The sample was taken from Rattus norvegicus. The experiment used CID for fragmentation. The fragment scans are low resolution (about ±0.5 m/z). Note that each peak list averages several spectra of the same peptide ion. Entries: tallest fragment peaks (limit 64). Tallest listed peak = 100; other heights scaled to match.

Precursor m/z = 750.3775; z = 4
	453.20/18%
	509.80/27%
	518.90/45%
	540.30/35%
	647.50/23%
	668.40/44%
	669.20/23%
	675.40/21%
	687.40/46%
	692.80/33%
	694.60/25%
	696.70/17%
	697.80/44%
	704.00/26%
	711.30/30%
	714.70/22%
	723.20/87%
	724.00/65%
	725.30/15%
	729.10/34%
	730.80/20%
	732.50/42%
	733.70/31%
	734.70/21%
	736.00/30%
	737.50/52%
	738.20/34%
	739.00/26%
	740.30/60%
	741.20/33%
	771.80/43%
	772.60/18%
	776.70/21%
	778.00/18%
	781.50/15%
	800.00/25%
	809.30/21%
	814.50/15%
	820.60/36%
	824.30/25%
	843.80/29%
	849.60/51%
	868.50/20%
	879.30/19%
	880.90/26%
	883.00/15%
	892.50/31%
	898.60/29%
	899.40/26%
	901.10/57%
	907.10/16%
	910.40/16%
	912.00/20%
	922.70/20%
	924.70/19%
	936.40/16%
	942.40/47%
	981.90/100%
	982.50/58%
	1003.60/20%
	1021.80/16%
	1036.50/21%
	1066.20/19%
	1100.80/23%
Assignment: YAPSLHELGHFNIPALSDPASLQSFMR
Est. probability: 0.99
Modifications: none
Theoretical neutral mass: 2997.4807 Da
Matched intensity: 28%
Cleavages seen: 9 of 26
Organism: Rattus norvegicus
Order not fixed by the main ion series: Y1-L16, P19-A20, F25-M26
Assignments: b18++ 981.90 | b13++ or b21+++ 740.30 | b24+++ 849.60 | b26+++ 942.40 | y9++ 518.90 | y5 668.40 | b23+++ 820.60 | y4 540.30 | b16++ 880.90 | y9 1036.50 | y7 868.50 | b17++ 924.70 | b20++ 1066.20 | y3 453.20 | y6 781.50